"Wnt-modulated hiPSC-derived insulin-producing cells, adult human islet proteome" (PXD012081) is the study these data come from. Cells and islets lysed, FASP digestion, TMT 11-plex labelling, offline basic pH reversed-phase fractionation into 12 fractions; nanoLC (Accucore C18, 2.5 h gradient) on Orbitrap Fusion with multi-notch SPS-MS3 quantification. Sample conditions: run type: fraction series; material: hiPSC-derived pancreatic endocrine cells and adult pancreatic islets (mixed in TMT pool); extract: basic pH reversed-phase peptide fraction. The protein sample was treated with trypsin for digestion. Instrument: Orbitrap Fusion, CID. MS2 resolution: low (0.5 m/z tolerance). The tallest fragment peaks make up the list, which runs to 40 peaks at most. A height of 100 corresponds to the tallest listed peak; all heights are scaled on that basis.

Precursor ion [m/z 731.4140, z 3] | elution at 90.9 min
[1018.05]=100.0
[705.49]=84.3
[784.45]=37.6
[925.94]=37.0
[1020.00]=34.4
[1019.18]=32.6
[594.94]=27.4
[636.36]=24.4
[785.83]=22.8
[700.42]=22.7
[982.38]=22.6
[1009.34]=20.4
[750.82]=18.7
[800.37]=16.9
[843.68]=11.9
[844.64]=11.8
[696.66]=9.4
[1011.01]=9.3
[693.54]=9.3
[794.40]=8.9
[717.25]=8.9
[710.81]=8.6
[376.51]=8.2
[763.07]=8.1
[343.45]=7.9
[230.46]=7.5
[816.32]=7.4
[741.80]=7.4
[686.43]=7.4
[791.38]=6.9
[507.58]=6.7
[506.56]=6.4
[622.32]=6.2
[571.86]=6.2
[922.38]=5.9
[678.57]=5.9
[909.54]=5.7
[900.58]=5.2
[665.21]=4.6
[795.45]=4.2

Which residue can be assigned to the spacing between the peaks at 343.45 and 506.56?
The match is tyrosine (Y): gap 163.11, residue mass 163.06.

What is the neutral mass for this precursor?
Mass (neutral) 2191.220 Da, computed as (m/z − 1.00728) × 3.

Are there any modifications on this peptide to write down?
Yes, the peptide carries a TMT 6/10/11-plex tag on the N-terminus, a TMT 6/10/11-plex tag on K5 and a TMT 6/10/11-plex tag on K12.

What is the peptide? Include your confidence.
[+229.1629]-LYYDK[+229.1629]EQTVSMK[+229.1629] (99%)

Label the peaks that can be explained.
ion	m/z
b1	343.45
y1	376.51
b2	506.56
y2	507.58
y4	693.54
b8^2	750.82
b4	784.45
y5	794.40
y5+i	795.45
b9^2	800.37
b10^2	843.68
y11^2	925.94

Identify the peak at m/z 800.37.
The identity of the m/z 800.37 peak is b9^2: the first 9 residues (LYYDKEQTV), charge 2+.

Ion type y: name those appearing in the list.
y1, y2, y4, y5 and y11.

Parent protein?
Carbonic anhydrase 4 (CA4, P22748), residues 256 to 267.